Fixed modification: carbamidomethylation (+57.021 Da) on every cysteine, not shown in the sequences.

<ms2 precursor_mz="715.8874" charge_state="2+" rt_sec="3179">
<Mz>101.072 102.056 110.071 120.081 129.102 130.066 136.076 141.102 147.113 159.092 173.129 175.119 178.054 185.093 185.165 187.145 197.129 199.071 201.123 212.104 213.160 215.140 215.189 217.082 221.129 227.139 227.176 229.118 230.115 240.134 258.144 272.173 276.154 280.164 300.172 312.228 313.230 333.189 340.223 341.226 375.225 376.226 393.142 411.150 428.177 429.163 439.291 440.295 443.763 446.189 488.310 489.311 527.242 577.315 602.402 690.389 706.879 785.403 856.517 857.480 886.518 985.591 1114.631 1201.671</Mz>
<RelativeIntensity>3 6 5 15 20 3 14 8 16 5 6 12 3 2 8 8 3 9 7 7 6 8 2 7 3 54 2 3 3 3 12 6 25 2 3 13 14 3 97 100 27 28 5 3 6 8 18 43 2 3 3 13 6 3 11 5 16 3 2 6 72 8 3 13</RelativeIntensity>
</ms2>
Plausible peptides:
* QTSEVPVIMLTGR, probability 99%
Modified residues: none; Mass error: +0.2 ppm; Intensity explained: 21%; Protein match: Two-component system response regulator (FRAAL6583, Q0RBI0); Taxon: Frankia alni; Measured neutral mass: 1429.760 Da; Residues whose order the peaks leave open: Q1-T2, P6-I8, M9-L10, T11-G12
Interpreted peaks: 886.518 = y8 | 706.879 = p-H2O²⁺ | 1201.671 = y11 | 175.119 = y1 | 429.163 = b4-NH3 | 985.591 = y9 | 212.104 = b2-H2O | 428.177 = b4-H2O | 527.242 = b5-H2O | 102.056 = imm E | 101.072 = a1 | 230.115 = b2 | 333.189 = y3 | 577.315 = y5 | 1114.631 = y10 | 446.189 = b4 | 443.763 = y8²⁺

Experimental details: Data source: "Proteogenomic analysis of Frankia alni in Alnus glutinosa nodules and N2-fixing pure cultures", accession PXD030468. Source species: Frankia alni. Sample conditions: strain: ACN14a. Protein cleavage by trypsin. Instrument for these spectra: Q Exactive HF.